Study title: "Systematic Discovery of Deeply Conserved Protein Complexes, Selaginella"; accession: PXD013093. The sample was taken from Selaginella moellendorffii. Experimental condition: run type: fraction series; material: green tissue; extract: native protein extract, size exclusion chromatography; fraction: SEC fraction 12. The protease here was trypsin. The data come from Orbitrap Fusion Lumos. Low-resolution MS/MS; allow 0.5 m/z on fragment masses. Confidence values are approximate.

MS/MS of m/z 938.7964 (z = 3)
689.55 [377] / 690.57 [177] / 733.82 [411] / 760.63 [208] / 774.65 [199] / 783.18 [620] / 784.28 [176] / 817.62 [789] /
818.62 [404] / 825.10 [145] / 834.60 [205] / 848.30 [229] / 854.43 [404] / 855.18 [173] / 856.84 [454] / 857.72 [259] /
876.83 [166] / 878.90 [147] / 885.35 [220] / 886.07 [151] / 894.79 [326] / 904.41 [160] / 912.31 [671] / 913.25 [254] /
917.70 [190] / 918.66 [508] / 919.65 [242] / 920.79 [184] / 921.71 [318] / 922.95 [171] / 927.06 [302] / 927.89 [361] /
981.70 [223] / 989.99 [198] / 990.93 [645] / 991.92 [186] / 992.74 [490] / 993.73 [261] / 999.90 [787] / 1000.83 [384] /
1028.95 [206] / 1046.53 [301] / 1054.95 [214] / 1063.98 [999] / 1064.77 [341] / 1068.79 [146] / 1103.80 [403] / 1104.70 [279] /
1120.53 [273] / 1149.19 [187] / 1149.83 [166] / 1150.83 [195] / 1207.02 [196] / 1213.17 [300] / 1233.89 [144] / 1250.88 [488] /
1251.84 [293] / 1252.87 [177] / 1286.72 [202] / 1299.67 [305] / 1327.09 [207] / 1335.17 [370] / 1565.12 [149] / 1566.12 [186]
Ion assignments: 1063.98 = y19²⁺ or b20²⁺; 817.62 = y8; 999.90 = b18²⁺; 912.31 = y17²⁺; 783.18 = b14²⁺; 918.66 = y9; 992.74 = b9; 1250.88 = y12; 856.84 = b15²⁺; 733.82 = b13²⁺; 818.62 = y8 13C; 1103.80 = y11; 689.55 = y6 or b7; 1251.84 = y12 13C; 1104.70 = y11 13C; 1120.53 = y20²⁺; 993.73 = b9 13C; 919.65 = y9 13C; 885.35 = b16²⁺; 760.63 = y7; 1149.19 = b22²⁺; 1565.12 = b14
Call: SGVFGQIFRPDNFVFGQTGAGNNWAK
Certainty: 0.99
Calculated mass: 2813.3674 Da | Intensity explained: 49% | Backbone bonds with an ion: 10 of 25 | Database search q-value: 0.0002 | Stretches of unproven order: S1-Q6, I7-R9, P10-F13, A20-N22, N23-K26